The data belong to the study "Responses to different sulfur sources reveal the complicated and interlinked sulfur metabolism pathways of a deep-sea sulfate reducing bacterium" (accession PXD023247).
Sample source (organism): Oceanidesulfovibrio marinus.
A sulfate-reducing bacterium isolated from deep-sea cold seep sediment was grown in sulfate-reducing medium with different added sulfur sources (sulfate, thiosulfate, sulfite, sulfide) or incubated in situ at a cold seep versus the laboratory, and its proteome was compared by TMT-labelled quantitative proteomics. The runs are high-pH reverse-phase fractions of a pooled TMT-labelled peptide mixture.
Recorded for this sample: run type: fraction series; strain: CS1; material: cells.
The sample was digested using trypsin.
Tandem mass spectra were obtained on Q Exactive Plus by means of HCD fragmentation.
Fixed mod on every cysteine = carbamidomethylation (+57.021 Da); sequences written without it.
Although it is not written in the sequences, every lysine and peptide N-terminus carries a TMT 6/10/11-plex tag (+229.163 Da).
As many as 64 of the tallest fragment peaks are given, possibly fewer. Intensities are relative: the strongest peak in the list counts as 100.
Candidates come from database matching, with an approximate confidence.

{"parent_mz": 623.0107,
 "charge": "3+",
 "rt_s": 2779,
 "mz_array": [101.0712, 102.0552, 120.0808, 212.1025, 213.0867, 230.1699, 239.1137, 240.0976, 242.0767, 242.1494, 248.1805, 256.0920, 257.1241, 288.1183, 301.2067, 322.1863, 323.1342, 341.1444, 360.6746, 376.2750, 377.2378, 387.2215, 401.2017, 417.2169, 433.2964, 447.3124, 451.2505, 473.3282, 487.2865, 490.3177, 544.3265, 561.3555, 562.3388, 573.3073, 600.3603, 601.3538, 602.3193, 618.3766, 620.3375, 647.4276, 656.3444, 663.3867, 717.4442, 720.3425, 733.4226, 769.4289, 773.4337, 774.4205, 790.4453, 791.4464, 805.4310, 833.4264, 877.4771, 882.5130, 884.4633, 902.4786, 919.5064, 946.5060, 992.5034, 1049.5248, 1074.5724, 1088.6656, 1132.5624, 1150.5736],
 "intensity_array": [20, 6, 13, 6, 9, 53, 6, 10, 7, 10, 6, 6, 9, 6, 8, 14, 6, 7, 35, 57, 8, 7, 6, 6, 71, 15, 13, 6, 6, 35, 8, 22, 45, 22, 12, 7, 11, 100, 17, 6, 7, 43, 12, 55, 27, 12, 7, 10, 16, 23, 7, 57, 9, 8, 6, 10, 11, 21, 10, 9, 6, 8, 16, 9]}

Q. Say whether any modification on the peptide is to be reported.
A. No modifications to list.

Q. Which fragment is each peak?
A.
y1 +K	376.28
y2 +N	490.32
y3 +A	561.36
y4 +G	618.38
y5 +V	717.44
b1 +F	377.24
b3 +WG	620.34
b4 +L	733.42
b5 +G	790.45
b6 +S	877.48
b7 +D	992.50
b8 +G	1049.52
b9 +T	1150.57
y3-NH3	544.33
y4-NH3	601.35
b9-H2O	1132.56
immonium F	120.08
tag ion	230.17

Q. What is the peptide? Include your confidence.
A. FWGLGSDGTVGANK
Confidence: 99%

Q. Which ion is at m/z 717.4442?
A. It is y5 at m/z 717.4442: the last 5 residues (VGANK), charge 1+.